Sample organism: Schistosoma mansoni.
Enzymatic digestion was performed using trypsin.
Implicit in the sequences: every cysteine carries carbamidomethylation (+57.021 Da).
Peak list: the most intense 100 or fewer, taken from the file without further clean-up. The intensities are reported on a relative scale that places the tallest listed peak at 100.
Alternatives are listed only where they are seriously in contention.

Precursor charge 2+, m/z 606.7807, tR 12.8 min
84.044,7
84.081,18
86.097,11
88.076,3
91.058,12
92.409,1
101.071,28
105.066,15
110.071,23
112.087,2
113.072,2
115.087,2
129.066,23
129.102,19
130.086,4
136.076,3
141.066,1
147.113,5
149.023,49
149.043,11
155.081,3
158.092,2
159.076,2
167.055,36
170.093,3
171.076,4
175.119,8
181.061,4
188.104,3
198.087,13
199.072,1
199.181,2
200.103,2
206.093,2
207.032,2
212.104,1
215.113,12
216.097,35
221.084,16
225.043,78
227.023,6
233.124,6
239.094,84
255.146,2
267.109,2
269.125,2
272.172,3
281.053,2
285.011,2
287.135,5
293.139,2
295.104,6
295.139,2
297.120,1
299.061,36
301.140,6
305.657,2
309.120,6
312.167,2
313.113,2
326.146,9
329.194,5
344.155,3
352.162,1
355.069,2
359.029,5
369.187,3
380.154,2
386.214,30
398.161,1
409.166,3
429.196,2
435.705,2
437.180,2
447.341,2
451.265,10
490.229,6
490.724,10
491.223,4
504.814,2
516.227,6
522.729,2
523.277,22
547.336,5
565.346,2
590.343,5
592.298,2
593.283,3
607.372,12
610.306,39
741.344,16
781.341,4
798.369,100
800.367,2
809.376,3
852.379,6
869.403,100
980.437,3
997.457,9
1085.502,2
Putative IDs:
* GASQAGMSHGGPR - high
Calculated mass: 1211.5466 Da
Error: +0.2 ppm
Cleavages seen: 11 of 12
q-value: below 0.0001
Measured neutral mass: 1211.547 Da
Annotation:
ion	m/z
imm. Q-NH3	84.044
a2	101.071
imm. H	110.071
imm. R-NH3	112.087
b2	129.066
int(AS-H2O)	141.066
int(GP)	155.081
y1-NH3	158.092
int(AS)	159.076
y1	175.119
a3	188.104
b3-H2O	198.087
int(QA)	200.103
int(GGP)	212.104
b3	216.097
y2-NH3	255.146
int(ASQ-H2O)	269.125
y2	272.172
int(ASQ)	287.135
y6^2+	305.657
y3-NH3	312.167
b4-H2O	326.146
y3	329.194
b4	344.155
y4-NH3	369.187
y4	386.214
y10-H2O^2+	490.229
y10-NH3^2+	490.724
y10-NH3^2+ isotope	491.223
y5	523.277
y6-H2O	592.298
y6-NH3	593.283
y6	610.306
y7	741.344
y8-NH3	781.341
y8	798.369
y9-NH3	852.379
y9	869.403
y10-NH3	980.437
y10	997.457